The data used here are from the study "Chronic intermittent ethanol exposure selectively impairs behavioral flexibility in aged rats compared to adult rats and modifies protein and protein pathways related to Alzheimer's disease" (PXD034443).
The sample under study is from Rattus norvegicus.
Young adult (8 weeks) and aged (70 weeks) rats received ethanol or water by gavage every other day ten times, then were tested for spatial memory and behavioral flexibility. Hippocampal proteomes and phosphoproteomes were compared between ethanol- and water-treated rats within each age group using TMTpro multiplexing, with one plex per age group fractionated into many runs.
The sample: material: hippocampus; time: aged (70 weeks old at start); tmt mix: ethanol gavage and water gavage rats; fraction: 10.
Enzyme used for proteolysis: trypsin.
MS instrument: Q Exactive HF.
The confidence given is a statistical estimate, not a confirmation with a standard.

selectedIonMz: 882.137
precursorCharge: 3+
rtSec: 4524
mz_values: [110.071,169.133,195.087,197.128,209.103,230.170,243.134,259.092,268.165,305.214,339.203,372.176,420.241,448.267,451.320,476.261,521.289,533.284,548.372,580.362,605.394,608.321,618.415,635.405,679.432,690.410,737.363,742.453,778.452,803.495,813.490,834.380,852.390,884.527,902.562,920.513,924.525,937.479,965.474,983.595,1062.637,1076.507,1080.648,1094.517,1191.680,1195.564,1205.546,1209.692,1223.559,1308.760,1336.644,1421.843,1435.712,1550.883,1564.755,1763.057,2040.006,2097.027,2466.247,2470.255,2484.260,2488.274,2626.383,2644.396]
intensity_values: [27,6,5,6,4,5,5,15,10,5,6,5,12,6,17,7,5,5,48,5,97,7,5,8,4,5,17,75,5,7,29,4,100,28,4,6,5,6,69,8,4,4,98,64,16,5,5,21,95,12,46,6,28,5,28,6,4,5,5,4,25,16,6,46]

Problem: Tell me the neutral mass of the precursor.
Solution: Mass (neutral) 2643.389 Da, computed as (m/z − 1.00728) × 3.

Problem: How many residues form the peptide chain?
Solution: Its length is 19 residues.

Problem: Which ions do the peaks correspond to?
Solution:
m/z 852.390: b5
m/z 1080.648: y8
m/z 605.394: y3
m/z 1223.559: b8
m/z 742.453: y4
m/z 965.474: b6
m/z 1094.517: b7
m/z 548.372: y2
m/z 2644.396: precursor
m/z 1336.644: b9
m/z 813.490: y5
m/z 1435.712: b10
m/z 884.527: y6
m/z 1564.755: b11
m/z 110.071: Imm-H
m/z 1209.692: y9
m/z 451.320: y1
m/z 737.363: b4
m/z 1191.680: y9-H2O
m/z 259.092: internal-EE
m/z 1308.760: y10
m/z 420.241: b1
m/z 268.165: internal-PVA
m/z 983.595: y7
m/z 608.321: b3
m/z 476.261: internal-PVAAH
m/z 169.133: internal-PV-CO
m/z 937.479: a6
m/z 197.128: internal-PV
m/z 339.203: internal-PVAA
m/z 1421.843: y11
m/z 1205.546: b8-H2O
m/z 2097.027: b17
m/z 305.214: whole tag
m/z 521.289: b2
m/z 195.087: internal-HG
m/z 1195.564: a8
m/z 372.176: internal-IEE
m/z 1550.883: y12
m/z 533.284: internal-PVAAHG
m/z 243.134: internal-IE
m/z 834.380: b5-H2O
m/z 1076.507: b7-H2O
m/z 209.103: internal-AH
m/z 2040.006: b16

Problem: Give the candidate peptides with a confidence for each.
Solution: [+304.2071]-DTSEDIEELVEPVAAHGPK[+304.2071] (confident)

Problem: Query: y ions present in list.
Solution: y1, y2, y3, y4, y5, y6, y7, y8, y9, y10, y11 and y12.

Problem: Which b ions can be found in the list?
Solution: b1, b2, b3, b4, b5, b6, b7, b8, b9, b10, b11, b16 and b17.